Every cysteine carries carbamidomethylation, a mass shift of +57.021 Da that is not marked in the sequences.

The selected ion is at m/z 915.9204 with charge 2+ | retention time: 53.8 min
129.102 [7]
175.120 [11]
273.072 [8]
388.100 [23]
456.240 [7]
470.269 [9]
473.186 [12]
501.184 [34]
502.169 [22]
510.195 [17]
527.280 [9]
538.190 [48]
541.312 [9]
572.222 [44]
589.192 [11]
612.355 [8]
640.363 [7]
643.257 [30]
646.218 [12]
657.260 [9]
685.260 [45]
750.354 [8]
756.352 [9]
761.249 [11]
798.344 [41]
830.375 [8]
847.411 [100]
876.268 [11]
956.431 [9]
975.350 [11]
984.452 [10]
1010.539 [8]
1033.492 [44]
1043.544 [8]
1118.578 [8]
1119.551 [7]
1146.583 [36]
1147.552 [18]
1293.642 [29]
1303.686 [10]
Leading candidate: (+27.99)-DEAGHFLWPGFGENAR (0.35) / other (0.65)
Observed mass: 1829.826 Da
Interpreted peaks:
129.102 [7] = none
175.120 [11] = y1
273.072 [8] = b2
388.100 [23] = none
456.240 [7] = none
470.269 [9] = none
473.186 [12] = none
501.184 [34] = none
502.169 [22] = none
510.195 [17] = a5
527.280 [9] = none
538.190 [48] = b5
541.312 [9] = none
572.222 [44] = none
589.192 [11] = none
612.355 [8] = none
640.363 [7] = none
643.257 [30] = none
646.218 [12] = none
657.260 [9] = a6
685.260 [45] = b6
750.354 [8] = y7
756.352 [9] = none
761.249 [11] = none
798.344 [41] = b7
830.375 [8] = y8-17
847.411 [100] = y8
876.268 [11] = none
956.431 [9] = none
975.350 [11] = none
984.452 [10] = none
1010.539 [8] = none
1033.492 [44] = y9
1043.544 [8] = none
1118.578 [8] = none
1119.551 [7] = none
1146.583 [36] = y10
1147.552 [18] = none
1293.642 [29] = y11
1303.686 [10] = none

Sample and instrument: The sample was obtained from Homo sapiens. Conditions of this sample: material: kidney biopsy, formalin-fixed paraffin-embedded; clinical group: focal segmental glomerulosclerosis (children). Proteins were cut into peptides with trypsin. Fragmentation by HCD; spectra measured on Q Exactive HF.